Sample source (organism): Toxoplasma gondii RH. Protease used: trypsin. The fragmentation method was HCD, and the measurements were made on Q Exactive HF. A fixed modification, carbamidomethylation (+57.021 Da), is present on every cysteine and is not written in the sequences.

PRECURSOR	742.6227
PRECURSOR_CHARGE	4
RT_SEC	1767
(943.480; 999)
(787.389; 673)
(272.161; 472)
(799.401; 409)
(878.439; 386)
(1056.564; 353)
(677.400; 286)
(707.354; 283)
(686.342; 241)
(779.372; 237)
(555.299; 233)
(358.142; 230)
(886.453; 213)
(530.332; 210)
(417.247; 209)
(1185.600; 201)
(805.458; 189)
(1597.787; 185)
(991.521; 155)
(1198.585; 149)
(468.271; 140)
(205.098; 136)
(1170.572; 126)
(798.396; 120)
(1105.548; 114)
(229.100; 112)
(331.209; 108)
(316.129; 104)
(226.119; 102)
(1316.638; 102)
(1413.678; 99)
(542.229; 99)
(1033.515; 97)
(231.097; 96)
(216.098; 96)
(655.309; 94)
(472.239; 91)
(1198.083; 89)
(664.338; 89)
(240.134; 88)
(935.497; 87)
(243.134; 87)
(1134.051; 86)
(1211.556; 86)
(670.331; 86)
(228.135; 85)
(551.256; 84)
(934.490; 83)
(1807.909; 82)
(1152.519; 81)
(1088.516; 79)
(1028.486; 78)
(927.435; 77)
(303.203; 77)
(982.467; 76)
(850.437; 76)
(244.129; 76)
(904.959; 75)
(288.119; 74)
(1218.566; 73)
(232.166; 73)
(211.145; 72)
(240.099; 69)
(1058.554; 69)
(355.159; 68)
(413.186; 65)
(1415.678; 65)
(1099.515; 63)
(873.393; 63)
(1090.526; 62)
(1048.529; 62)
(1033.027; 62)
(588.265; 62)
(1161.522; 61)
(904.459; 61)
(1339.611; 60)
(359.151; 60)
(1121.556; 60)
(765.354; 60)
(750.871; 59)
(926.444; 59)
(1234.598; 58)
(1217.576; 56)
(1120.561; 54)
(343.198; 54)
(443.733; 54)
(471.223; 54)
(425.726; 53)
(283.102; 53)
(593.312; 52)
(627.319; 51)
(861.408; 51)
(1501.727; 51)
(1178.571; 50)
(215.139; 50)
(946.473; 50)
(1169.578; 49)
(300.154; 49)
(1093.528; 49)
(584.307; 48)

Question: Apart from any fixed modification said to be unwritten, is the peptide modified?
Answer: The answer is no.

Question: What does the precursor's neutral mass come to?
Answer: 2966.462 Da, found by subtracting 1.00728 from the m/z and multiplying the difference by 4.

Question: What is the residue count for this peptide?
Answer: 29 residues.

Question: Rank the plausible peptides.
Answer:
1. SLAATEGASDEKPIPSPMELGVTMSHGVR, probability 99%

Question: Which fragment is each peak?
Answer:
m/z 211.145: int(PI)
m/z 215.139: int(EL-CO)
m/z 216.098: int(GAS)
m/z 226.119: int(AAT-H2O)
m/z 229.100: int(PM)
m/z 231.097: int(TE)
m/z 243.134: int(EL)
m/z 244.129: int(AAT)
m/z 272.161: b3
m/z 288.119: int(TEG)
m/z 300.154: int(ELG)
m/z 331.209: y3
m/z 343.198: b4
m/z 358.142: int(PME)
m/z 413.186: int(PSPM)
m/z 443.733: y8++
m/z 468.271: y4
m/z 472.239: y9++
m/z 542.229: int(PSPME)
m/z 555.299: y5
m/z 584.307: y11-H2O++
m/z 593.312: y11++
m/z 627.319: int(PMELGV)
m/z 655.309: int(PSPMEL)
m/z 686.342: y6
m/z 707.354: y13++
m/z 750.871: y14++
m/z 787.389: y7
m/z 799.401: y15++
m/z 886.453: y8
m/z 904.459: y17++
m/z 904.959: y17++ isotope
m/z 926.444: y9-NH3
m/z 943.480: y9
m/z 1033.027: y19++
m/z 1056.564: y10
m/z 1090.526: y20++
m/z 1134.051: y21++
m/z 1169.578: y22++
m/z 1185.600: y11
m/z 1198.083: y23++
m/z 1198.585: b24-NH3++
m/z 1316.638: y12
m/z 1413.678: y13
m/z 1597.787: y15
m/z 1807.909: y17

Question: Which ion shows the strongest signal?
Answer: The peak at m/z 943.480 is y9: the last 9 residues (GVTMSHGVR), charge 1+.

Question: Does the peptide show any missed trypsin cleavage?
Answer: Missed sites: 0.

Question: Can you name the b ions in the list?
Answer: b3 and b4.